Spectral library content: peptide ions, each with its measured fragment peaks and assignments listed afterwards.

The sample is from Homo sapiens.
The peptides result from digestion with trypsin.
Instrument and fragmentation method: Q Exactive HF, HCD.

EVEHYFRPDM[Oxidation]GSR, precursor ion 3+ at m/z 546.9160
-----
120.080 / 16 F immonium
126.055 / 5
127.086 / 8
129.102 / 46
130.086 / 8
136.076 / 44 Y immonium
143.082 / 5
147.112 / 23
155.082 / 8
156.102 / 4
171.076 / 7
175.119 / 32 y1
183.112 / 29
201.123 / 51 a2
207.112 / 25
218.149 / 6
221.103 / 7
229.118 / 6 b2
249.097 / 6
267.110 / 7
303.570 / 8
374.252 / 17
386.214 / 20
402.209 / 29 y4-CH4SO
406.534 / 23
411.728 / 5
427.865 / 7 y10^3
443.543 / 6
449.213 / 8
453.205 / 5
458.274 / 5
459.230 / 21 y8-CH4SO^2
461.579 / 7
466.205 / 6 y4
477.206 / 9 b4-H2O
491.232 / 9 y8^2
493.930 / 17
514.313 / 6
519.580 / 44
525.586 / 6 precursor-CH4SO^3
537.758 / 7
540.765 / 61 y9-CH4SO^2
540.912 / 15 precursor-H2O^3
560.343 / 5
572.764 / 23 y9^2
580.289 / 5
609.292 / 31 y10-CH4SO^2
614.291 / 15 y6-CH4SO
627.393 / 5
641.291 / 9 y10^2
641.784 / 5
656.313 / 5
664.806 / 16
673.817 / 31 y11-CH4SO^2
678.293 / 5 y6
691.363 / 21
691.864 / 100
705.815 / 22 y11^2
740.384 / 8
747.363 / 6
748.382 / 7
768.896 / 16
824.365 / 8
860.448 / 20
-----
Estimated probability: 0.99

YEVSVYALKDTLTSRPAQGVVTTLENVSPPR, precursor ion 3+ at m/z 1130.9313
-----
262.150 / 6
265.118 / 15 a2
272.171 / 6 y2
293.113 / 60 b2
352.198 / 7 y3-NH3
366.140 / 30
369.224 / 9 y3
392.181 / 20 b3
397.207 / 7
461.203 / 39 b4-H2O
479.215 / 19 b4
516.279 / 6
550.287 / 6 a5
560.272 / 16 b5-H2O
578.283 / 8 b5
669.373 / 12 y6
695.307 / 8
713.330 / 6
762.839 / 9
763.346 / 12
798.405 / 7 y7
812.391 / 6 b7
826.398 / 5
836.417 / 43
911.491 / 6 y8
938.505 / 9
954.521 / 9 y18^2
971.517 / 6
971.865 / 6
1000.545 / 16 y28^3
1005.047 / 15 y19^2
1033.564 / 18 y29^3
1033.900 / 37 y29^3 13C
1036.493 / 5
1061.582 / 8 y20^2
1068.482 / 16
1076.911 / 6
1112.115 / 42 y21^2
1113.599 / 23 y10
1122.010 / 6
1124.922 / 12 precursor-H2O^3
1168.591 / 7 b10
1169.630 / 68 y22^2
1171.100 / 13
1173.559 / 8
1212.663 / 10 y11
1216.557 / 6
1221.643 / 7
1233.675 / 76 y23^2
1235.155 / 14
1269.630 / 6 b11
1290.205 / 50 y24^2
1325.726 / 72 y25^2
1368.735 / 6 y13
1398.727 / 6 y26-NH3^2
1407.257 / 100 y26^2
1456.783 / 15 y27^2
1500.308 / 33 y28^2
1524.678 / 10
1549.827 / 11 y29^2
1568.748 / 6
1664.911 / 13 y16
1665.863 / 10
1718.827 / 5
-----
Estimated probability: 0.99

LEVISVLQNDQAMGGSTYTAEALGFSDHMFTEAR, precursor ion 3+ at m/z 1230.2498
-----
282.181 / 26 int. VIS-H2O
300.193 / 16 int. VIS
342.202 / 89 b3
366.139 / 21
375.199 / 9 y3
411.224 / 59
427.291 / 9 a4
429.235 / 15 int. EVIS
455.288 / 15 b4
476.248 / 18 y4
510.292 / 44
524.309 / 26 b5-H2O
528.300 / 12
540.204 / 12
542.323 / 16 b5
623.308 / 18 y5
623.383 / 15 b6-H2O
641.391 / 19 b6
649.286 / 10 y11^2
754.353 / 24 y6
891.416 / 56 y7
1006.446 / 17 y8
1007.437 / 8
1024.469 / 8
1093.473 / 44 y9
1124.506 / 21 y21^2
1137.549 / 9
1190.031 / 22 y22^2
1225.548 / 16 y23^2
1240.538 / 25 y10
1280.564 / 11 y24-H2O^2
1289.577 / 14 y24^2
1297.564 / 100 y11
1347.092 / 10 y25^2
1395.599 / 9 y26-NH3^2
1404.116 / 18 y26^2
1410.648 / 46 y12
1412.670 / 10
1450.632 / 8
1459.123 / 8 y27-H2O^2
1459.620 / 31 y27-NH3^2
1468.176 / 10 b28^2
1468.640 / 9
1481.687 / 44 y13
1483.671 / 11
1507.648 / 9
1524.675 / 27 y28^2
1574.700 / 8
1609.224 / 8 y30-NH3^2
1610.717 / 30 y14
1617.724 / 13 y30^2
1674.766 / 8
1681.762 / 29 y15
1782.817 / 31 y16
1945.887 / 17 y17
2046.941 / 10 y18
2047.914 / 9
2133.950 / 8 y19
2191.004 / 10 y20
2248.039 / 26 y21
2248.988 / 29
2379.148 / 13
2379.982 / 12
2381.023 / 8
-----
Estimated probability: 0.99